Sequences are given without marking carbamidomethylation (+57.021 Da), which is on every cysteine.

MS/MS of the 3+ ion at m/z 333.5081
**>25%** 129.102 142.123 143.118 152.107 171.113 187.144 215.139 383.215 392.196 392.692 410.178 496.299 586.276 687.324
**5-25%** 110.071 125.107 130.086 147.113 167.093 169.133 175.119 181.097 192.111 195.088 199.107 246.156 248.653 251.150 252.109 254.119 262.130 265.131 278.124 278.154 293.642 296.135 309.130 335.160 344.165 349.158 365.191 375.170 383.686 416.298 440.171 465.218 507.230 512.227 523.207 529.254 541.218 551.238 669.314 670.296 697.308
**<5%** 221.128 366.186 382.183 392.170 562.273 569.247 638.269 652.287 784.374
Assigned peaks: 147.11: y1 +K | 278.15: y2 +M | 392.20: y3 +N | 529.25: y4 +H | 265.13: y4++ | 586.28: y5 +G | 293.64: y5++ | 687.32: y6 +T | 344.17: y6++ | 784.37: y7 +P | 392.69: y7++ | 262.13: y7+++ | 215.14: b2 +LT | 129.10: y1-H2O | 130.09: y1-NH3 | 375.17: y3-NH3 | 512.23: y4-NH3 | 569.25: y5-NH3 | 669.31: y6-H2O | 670.30: y6-NH3 | 335.16: y6-H2O++ | 383.69: y7-H2O++ | 187.14: a2 | 167.09: int GH-CO | 171.11: int TP-CO | 181.10: int TP-H2O | 195.09: int GH | 199.11: int TP | 252.11: int HN | 278.12: int TGH-H2O | 296.14: int TGH | 309.13: int GHN | 410.18: int TGHN | 440.17: int GHNM | 507.23: int PTGHN | 638.27: int PTGHNM | 110.07: imm(H)
Likeliest peptide: LTPTGHNMK
Estimated probability: 99%
Modifications: none
Monoisotopic mass: 997.5015 Da
Cleavages seen: 7 of 8
Protein: Intermembrane lipid transfer protein VPS13A (VPS13A, Q96RL7)
Position in protein: 2605-2613
Order not shown by the fragments: L1-T2

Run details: Sample source (organism): Homo sapiens. Conditions of this sample: clinical group: histologically normal; time: adult; material: testis; extract: basic reversed-phase peptide fractionation; method: basic reversed-phase fractionation, LTQ Orbitrap Elite; fraction: 24. Peptides were generated by digestion with trypsin. Fragmentation = HCD.